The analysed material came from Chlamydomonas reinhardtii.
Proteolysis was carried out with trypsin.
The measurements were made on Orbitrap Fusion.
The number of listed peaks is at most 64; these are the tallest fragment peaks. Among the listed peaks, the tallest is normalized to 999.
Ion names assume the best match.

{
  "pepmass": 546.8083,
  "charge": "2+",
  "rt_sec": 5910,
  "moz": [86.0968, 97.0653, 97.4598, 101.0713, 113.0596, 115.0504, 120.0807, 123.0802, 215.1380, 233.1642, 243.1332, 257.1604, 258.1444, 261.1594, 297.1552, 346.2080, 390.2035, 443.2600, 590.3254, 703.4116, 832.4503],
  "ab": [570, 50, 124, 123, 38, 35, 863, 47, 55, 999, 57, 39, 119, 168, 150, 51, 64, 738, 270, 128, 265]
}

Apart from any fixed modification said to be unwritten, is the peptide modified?
No, none.

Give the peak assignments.
y3 +AQK: 346.2080
y4 +P: 443.2600
y5 +F: 590.3254
y6 +I: 703.4116
y7 +E: 832.4503
b2 +FI: 261.1594
b3 +E: 390.2035
y2-18: 257.1604
y2-17: 258.1444
a2: 233.1642
int. IE-28: 215.1380
int. IE: 243.1332
int. PAQ: 297.1552
L/I immonium: 86.0968
Q immonium: 101.0713
F immonium: 120.0807

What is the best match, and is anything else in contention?
FIEIFPAQK (prob. 99%)

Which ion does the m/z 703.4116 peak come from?
The ion y6 gives the peak at m/z 703.4116; it corresponds to the last 6 residues (IFPAQK), charge 1+.

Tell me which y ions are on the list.
y3, y4, y5, y6 and y7.

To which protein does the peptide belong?
RRM domain-containing protein (CHLRE_17g741850v5, A8JE98), residues 93 to 101.

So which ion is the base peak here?
The signal at m/z 233.1642 corresponds to a2, namely the first 2 residues (FI), charge 1+, minus CO.